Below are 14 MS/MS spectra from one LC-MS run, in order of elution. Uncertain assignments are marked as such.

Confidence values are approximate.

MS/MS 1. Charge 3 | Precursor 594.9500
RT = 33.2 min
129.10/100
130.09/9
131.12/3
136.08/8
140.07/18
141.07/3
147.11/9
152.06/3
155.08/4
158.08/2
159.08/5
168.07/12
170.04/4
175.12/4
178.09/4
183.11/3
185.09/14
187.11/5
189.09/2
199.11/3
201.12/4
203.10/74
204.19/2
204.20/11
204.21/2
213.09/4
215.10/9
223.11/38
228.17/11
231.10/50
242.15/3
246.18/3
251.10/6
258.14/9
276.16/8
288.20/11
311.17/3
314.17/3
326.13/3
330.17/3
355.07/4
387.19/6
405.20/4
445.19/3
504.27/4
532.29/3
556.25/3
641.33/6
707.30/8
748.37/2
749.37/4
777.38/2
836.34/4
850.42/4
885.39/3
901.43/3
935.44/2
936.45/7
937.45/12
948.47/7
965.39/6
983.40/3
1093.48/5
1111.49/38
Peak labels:
- 129.10: y1-H2O
- 130.09: y1-NH3
- 147.11: y1
- 203.10: y3++
- 213.09: b2-H2O
- 231.10: b2
- 258.14: y2-H2O
- 276.16: y2
- 314.17: internal VDV
- 330.17: b3
- 387.19: y3-H2O
- 405.20: y3
- 445.19: b4
- 504.27: y4
- 556.25: y9++
- 641.33: y5
- 707.30: internal PEEN(+0.98)HV
- 885.39: y7
- 1093.48: y9-H2O
- 1111.49: y9
Possible sequences: {"TEVDVKPEEN(+0.98)HVEEK": "fairly high"}
Calculated monoisotopic mass: 1781.8319 Da; Explained intensity: 57%; Measured neutral mass: 1781.828 Da

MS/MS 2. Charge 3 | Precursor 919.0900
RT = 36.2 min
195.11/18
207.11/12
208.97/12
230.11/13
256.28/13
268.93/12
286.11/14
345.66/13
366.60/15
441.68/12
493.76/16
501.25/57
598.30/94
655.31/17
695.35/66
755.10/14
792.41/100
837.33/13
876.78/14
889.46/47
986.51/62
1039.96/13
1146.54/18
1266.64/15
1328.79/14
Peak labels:
- 493.76: y10++
- 889.46: y9
- 986.51: y10
Possible sequences: {"DYYIAAFEMEWDYAPTGLDALDGK isolated at M+1": "low"}
Measured neutral mass: 2754.248 Da (M+1 peak)

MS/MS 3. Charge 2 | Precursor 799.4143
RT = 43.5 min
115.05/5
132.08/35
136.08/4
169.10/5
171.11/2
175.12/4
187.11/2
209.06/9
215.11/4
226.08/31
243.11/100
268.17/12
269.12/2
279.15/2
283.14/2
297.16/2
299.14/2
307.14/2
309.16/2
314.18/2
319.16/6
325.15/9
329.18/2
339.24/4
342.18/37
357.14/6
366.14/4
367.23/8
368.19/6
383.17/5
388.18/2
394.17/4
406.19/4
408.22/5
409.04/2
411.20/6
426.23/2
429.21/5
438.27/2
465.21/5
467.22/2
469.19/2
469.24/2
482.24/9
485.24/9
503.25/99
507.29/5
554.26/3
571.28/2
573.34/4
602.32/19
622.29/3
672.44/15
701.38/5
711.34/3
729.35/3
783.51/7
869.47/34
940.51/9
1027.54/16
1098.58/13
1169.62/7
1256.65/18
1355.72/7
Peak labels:
- 169.10: internal AP
- 171.11: internal AV
- 187.11: internal VS
- 215.11: a2
- 226.08: b2-NH3
- 243.11: b2
- 268.17: internal PAV
- 314.18: a3
- 319.16: y3
- 325.15: b3-NH3
- 329.18: internal VSAA
- 342.18: b3
- 357.14: internal PSGD
- 367.23: internal PAVV
- 388.18: y4-H2O
- 406.19: y4
- 411.20: b4-H2O
- 426.23: y9-H2O++
- 429.21: b4
- 482.24: b5-H2O
- 485.24: y5-H2O
- 503.25: y5
- 554.26: b6-NH3
- 571.28: b6
- 602.32: y6
- 701.38: y7
- 711.34: b8-H2O
- 729.35: b8
- 869.47: y9
- 940.51: y10
- 1027.54: y11
- 1098.58: y12
- 1169.62: y13
- 1256.65: y14
- 1355.72: y15
Possible sequences: {"NQVSAASAPAVVPSGDK": "medium"}
Measured neutral mass: 1596.814 Da

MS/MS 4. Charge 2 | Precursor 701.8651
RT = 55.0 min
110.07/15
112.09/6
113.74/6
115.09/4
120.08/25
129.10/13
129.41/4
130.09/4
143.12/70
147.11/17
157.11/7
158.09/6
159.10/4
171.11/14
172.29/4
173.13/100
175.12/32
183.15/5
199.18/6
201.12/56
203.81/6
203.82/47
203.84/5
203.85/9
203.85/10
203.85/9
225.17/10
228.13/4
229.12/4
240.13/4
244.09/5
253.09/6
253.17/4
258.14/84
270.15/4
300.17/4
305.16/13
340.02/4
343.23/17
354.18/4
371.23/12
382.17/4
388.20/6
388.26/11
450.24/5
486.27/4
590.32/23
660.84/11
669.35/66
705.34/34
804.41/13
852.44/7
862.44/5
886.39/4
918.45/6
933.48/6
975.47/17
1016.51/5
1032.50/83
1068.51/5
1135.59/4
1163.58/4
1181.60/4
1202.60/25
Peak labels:
- 129.10: y1-H2O
- 130.09: y1-NH3
- 143.12: internal LG-CO
- 147.11: y1
- 171.11: internal LG
- 173.13: a2
- 201.12: b2
- 228.13: internal GIG
- 240.13: b3-H2O
- 244.09: internal DQ
- 258.14: b3
- 343.23: a4
- 371.23: b4
- 388.26: y3
- 590.32: y5
- 705.34: y6
- 804.41: y7
- 918.45: y8
- 975.47: y9
- 1032.50: y10
- 1202.60: y12
Possible sequences: {"SLGIGGNVDSDQLK": "high"}
Calculated monoisotopic mass: 1401.7100 Da; Explained intensity: 60%; Measured neutral mass: 1401.716 Da; Specificity: one end was not made by the enzyme

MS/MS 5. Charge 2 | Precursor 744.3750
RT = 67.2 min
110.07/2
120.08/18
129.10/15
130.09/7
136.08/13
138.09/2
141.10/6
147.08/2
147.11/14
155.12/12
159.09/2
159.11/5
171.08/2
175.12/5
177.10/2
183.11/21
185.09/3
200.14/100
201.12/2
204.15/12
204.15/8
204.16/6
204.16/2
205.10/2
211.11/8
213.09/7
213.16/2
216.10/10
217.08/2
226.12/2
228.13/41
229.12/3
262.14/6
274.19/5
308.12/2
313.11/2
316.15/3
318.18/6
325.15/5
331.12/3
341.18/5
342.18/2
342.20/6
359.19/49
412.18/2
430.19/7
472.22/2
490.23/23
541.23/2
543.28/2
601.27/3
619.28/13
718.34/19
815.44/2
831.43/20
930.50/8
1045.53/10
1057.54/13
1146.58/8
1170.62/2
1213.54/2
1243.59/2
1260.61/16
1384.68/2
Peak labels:
- 129.10: y1-H2O
- 130.09: y1-NH3
- 147.11: y1
- 185.09: internal PD-CO
- 200.14: a2
- 201.12: internal VE-CO
- 211.11: b2-NH3
- 213.09: internal PD
- 213.16: internal VI
- 216.10: internal NT
- 217.08: internal TD
- 228.13: b2
- 229.12: internal VE
- 262.14: y2
- 313.11: internal NTD-H2O
- 316.15: internal TDV
- 325.15: b3-NH3
- 331.12: internal NTD
- 341.18: y3-H2O
- 342.18: b3
- 342.20: internal IVE
- 359.19: y3
- 430.19: internal NTDV
- 472.22: y4-H2O
- 490.23: y4
- 541.23: b5-NH3
- 601.27: y5-H2O
- 619.28: y5
- 718.34: y6
- 831.43: y7
- 930.50: y8
- 1045.53: y9
- 1146.58: y10
- 1243.59: y11-NH3
- 1260.61: y11
Possible sequences: {"NLNTDVIVEMPDK": "high"}
Calculated monoisotopic mass: 1486.7337 Da; Explained intensity: 72%; Measured neutral mass: 1486.735 Da; Specificity: one end was not made by the enzyme

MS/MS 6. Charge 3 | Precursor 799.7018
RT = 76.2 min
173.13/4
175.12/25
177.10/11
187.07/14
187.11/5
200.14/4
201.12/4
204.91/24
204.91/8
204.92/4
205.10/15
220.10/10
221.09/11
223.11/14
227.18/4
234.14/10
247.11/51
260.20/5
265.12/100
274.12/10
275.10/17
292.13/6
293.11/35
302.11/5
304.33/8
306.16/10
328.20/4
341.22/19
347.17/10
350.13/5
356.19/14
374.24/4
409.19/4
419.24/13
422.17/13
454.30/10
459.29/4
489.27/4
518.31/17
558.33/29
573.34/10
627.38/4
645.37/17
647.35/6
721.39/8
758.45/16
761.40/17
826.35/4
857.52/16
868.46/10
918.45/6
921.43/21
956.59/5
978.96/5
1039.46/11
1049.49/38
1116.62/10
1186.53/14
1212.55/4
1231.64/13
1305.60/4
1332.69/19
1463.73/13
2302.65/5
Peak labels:
- 260.20: y2
- 265.12: a2
- 274.12: internal FGS-H2O
- 275.10: b2-H2O
- 292.13: internal FGS
- 293.11: b2
- 350.13: internal YGE
- 374.24: y3
- 422.17: b3-H2O
- 489.27: y4
- 645.37: y5
- 758.45: y6
- 857.52: y7
- 956.59: y8
- 978.96: y17++
- 1116.62: y9
- 1231.64: y10
- 1332.69: y11
- 1463.73: y12
Possible sequences: {"EYFGSYGEMTDC(+57.02)VVIRDNLK isolated at M+1": "high"}
Calculated monoisotopic mass: 2395.0824 Da; Explained intensity: 37%; Measured neutral mass: 2396.084 Da (M+1 peak)

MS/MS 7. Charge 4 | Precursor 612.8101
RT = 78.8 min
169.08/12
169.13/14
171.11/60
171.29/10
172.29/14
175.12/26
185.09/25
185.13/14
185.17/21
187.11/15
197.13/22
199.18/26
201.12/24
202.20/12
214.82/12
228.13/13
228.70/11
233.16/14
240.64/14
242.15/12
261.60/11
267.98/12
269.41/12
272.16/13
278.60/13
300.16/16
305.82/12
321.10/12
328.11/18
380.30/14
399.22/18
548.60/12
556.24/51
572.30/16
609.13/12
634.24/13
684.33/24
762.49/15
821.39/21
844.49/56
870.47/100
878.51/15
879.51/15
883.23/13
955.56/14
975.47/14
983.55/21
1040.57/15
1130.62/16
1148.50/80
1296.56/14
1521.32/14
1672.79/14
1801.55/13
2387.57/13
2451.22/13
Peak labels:
- 171.11: b2
- 175.12: y1
- 328.11: internal PDD
- 399.22: internal DLGI
- 556.24: y4
- 684.33: y5
- 821.39: y6
- 870.47: b8
- 955.56: a9
- 983.55: b9
- 1040.57: b10
- 1148.50: y9
Possible sequences: {"AVVDRITDLGIFPDDHKFMCR": "fairly high"}
Calculated monoisotopic mass: 2447.2090 Da; Explained intensity: 40%; Measured neutral mass: 2447.211 Da

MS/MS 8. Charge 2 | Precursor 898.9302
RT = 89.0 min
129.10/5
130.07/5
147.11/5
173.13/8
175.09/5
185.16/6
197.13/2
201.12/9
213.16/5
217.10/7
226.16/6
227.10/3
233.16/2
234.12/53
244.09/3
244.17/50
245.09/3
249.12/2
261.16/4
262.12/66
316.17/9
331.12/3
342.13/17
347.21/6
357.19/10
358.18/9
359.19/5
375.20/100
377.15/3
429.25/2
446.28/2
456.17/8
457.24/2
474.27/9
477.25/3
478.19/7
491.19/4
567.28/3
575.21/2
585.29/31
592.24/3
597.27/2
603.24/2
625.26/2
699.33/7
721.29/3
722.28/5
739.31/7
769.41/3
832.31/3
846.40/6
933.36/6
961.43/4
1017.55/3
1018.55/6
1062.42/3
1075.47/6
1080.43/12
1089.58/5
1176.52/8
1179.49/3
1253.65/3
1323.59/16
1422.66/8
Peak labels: none made
Possible sequences: unassigned
Measured neutral mass: 1795.846 Da

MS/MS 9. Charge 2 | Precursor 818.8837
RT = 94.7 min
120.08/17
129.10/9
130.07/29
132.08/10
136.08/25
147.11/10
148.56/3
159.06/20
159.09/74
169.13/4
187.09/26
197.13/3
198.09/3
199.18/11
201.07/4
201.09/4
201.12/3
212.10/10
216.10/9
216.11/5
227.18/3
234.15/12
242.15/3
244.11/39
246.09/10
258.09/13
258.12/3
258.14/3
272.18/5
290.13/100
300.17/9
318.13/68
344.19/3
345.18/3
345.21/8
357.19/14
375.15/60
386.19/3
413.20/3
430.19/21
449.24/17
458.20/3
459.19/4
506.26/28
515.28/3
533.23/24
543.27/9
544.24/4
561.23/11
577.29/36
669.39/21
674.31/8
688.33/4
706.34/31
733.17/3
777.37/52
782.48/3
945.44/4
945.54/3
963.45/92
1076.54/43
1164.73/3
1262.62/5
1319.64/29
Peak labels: none made
Possible sequences: not identified
Measured neutral mass: 1635.753 Da

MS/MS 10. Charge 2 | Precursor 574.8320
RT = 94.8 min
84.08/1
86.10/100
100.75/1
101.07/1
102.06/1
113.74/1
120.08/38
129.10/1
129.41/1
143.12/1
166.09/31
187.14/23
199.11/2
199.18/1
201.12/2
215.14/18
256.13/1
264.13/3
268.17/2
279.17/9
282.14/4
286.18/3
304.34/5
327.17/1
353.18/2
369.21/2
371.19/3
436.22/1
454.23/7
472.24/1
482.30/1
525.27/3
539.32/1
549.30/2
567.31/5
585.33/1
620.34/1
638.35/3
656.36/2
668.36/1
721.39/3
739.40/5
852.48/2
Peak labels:
- 86.10: L/I immonium
- 120.08: F immonium
- 166.09: y1
- 187.14: a2
- 199.11: internal PT
- 215.14: b2
- 268.17: b3-H2O
- 279.17: y2
- 286.18: b3
- 371.19: internal APTT
- 472.24: internal PTTAT
- 567.31: b6-H2O
- 585.33: b6
- 638.35: b7-H2O
- 656.36: b7
- 739.40: b8-H2O
- 852.48: b9-H2O
Possible sequences: {"TLAPTTATLLF": "high"}
Calculated monoisotopic mass: 1147.6489 Da; Explained intensity: 83%; Measured neutral mass: 1147.649 Da; Specificity: one end was not made by the enzyme

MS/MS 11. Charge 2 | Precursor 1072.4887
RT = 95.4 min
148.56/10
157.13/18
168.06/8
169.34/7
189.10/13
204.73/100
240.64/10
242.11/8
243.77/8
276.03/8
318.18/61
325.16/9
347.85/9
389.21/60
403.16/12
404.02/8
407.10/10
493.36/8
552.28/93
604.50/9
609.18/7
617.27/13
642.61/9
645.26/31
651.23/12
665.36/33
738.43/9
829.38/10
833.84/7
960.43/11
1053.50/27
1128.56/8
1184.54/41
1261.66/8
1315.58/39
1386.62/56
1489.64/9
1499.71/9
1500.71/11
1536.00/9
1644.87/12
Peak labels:
- 157.13: a2
- 318.18: y3
- 389.21: y4
- 403.16: internal C(+57.02)EL
- 407.10: internal MC(+57.02)D
- 552.28: y5
- 617.27: a7
- 645.26: b7
- 665.36: y6
- 829.38: b9
- 960.43: b10
- 1053.50: y9
- 1184.54: y10
- 1315.58: y11
- 1386.62: y12
- 1499.71: y13
- 1500.71: y13 13C
Possible sequences: {"ALGGGC(+57.02)ELAMMC(+57.02)DIIYAGNK": "fairly high"}
Calculated monoisotopic mass: 2142.9570 Da; Explained intensity: 64%; Measured neutral mass: 2142.963 Da; Specificity: one end was not made by the enzyme

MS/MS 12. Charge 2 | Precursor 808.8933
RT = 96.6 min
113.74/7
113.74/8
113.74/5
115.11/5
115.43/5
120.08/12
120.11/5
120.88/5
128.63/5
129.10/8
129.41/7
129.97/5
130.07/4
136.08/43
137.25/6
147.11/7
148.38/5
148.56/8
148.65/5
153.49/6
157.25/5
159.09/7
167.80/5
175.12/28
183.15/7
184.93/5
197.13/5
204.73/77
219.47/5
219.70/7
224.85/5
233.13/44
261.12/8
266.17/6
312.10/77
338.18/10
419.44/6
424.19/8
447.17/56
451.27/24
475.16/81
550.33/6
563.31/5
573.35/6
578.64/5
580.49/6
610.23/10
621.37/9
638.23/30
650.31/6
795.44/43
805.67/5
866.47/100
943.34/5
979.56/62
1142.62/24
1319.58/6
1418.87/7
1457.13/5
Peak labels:
- 136.08: Y immonium
- 175.12: y1
- 233.13: internal PY-CO
- 261.12: internal PY
- 312.10: b3
- 338.18: y2
- 424.19: internal PYY
- 447.17: a4
- 451.27: y3
- 475.16: b4
- 550.33: y4
- 610.23: a5
- 621.37: y5
- 638.23: b5
- 795.44: y7
- 866.47: y8
- 979.56: y9
- 1142.62: y10
Possible sequences: {"C(+39.99)APYYLASSAVLYR": "medium"}
Measured neutral mass: 1615.772 Da

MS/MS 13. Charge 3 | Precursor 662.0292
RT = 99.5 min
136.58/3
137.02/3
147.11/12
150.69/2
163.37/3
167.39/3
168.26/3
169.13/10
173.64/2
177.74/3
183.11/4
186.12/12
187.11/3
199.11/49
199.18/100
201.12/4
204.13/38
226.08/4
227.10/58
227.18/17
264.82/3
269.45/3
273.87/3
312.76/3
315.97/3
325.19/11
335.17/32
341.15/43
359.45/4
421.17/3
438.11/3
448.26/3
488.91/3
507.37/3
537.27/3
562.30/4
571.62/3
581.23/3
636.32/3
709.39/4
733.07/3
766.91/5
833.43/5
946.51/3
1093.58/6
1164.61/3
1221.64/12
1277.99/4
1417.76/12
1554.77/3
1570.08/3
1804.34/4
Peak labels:
- 147.11: y1
- 186.12: y2-H2O
- 187.11: y2-NH3
- 199.11: internal PE-CO
- 199.18: a2
- 204.13: y2
- 227.10: internal PE
- 227.18: b2
- 325.19: internal PVQ
- 335.17: y3
- 341.15: internal PEN
- 448.26: y4
- 537.27: internal PENPV
- 562.30: y5
- 709.39: y12++
- 833.43: y7
- 946.51: y8
- 1093.58: y9
- 1221.64: y10
- 1417.76: y12
Possible sequences: {"IIPENPVQFIRDNIMGK": "high"}
Calculated monoisotopic mass: 1983.0612 Da; Explained intensity: 80%; Measured neutral mass: 1983.066 Da; Specificity: one end was not made by the enzyme

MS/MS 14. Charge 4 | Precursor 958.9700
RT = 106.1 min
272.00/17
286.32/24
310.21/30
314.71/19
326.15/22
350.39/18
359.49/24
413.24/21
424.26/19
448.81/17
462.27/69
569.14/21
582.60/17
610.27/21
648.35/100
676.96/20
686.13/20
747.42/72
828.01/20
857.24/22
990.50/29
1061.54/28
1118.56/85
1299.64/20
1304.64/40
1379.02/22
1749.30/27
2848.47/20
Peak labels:
- 310.21: internal PVL
- 326.15: internal PPM
- 424.26: internal PVIN
- 462.27: y4
- 648.35: y5
- 747.42: y6
- 990.50: y8
- 1061.54: y9
- 1118.56: y10
- 1304.64: y11
Possible sequences: {"SNGLGPVLSGNTAFPVINC(+57.02)PPMSSQWGAQDVWSSLR isolated at M+3": "low"}
Measured neutral mass: 3831.851 Da (M+3 peak)

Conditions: The digesting enzyme was trypsin. Data were collected on Q Exactive.